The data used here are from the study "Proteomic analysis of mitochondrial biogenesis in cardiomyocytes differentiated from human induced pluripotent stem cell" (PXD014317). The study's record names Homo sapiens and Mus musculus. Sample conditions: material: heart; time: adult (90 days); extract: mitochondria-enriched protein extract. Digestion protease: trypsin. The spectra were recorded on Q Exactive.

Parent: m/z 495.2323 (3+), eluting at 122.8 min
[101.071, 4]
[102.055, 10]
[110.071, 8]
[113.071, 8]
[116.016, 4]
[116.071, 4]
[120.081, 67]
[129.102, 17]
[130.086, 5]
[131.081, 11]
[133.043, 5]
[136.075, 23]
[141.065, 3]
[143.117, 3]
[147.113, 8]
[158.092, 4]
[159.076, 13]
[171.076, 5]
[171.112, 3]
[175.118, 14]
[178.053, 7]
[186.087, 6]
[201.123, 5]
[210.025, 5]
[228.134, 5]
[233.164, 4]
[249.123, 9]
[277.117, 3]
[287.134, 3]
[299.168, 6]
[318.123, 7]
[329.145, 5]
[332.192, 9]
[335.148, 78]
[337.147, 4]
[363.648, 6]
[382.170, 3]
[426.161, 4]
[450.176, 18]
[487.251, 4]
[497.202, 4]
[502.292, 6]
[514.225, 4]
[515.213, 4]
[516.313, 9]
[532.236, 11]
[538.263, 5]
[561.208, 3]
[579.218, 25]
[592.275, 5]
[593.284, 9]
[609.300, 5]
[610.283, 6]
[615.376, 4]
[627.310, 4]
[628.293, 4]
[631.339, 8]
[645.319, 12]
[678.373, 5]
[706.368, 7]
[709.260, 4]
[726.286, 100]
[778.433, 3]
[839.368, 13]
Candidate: ASSTANLIFEDC[Carbamidomethyl]R
ID confidence: very high
Mods: carbamidomethylation on C12 | Share of listed intensity explained: 68% | Bond coverage: 8 of 12 | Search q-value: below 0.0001
What each peak is:
726.286: y5
335.148: y2
120.081: imm. F
579.218: y4
450.176: y3
175.118: y1
839.368: y6
159.076: b2
645.319: b7
131.081: a2
532.236: b6
102.055: imm. E
249.123: int. FE-CO
318.123: y2-NH3
299.168: int. ANL
186.087: int. AN
363.648: y5 2+
329.145: b4-H2O
228.134: int. NL
133.043: imm. C(cam)
709.260: y5-NH3
515.213: b6-NH3
627.310: b7-H2O
158.092: y1-NH3
514.225: b6-H2O
628.293: b7-NH3
561.208: y4-H2O
287.134: int. TAN
141.065: b2-H2O
277.117: int. FE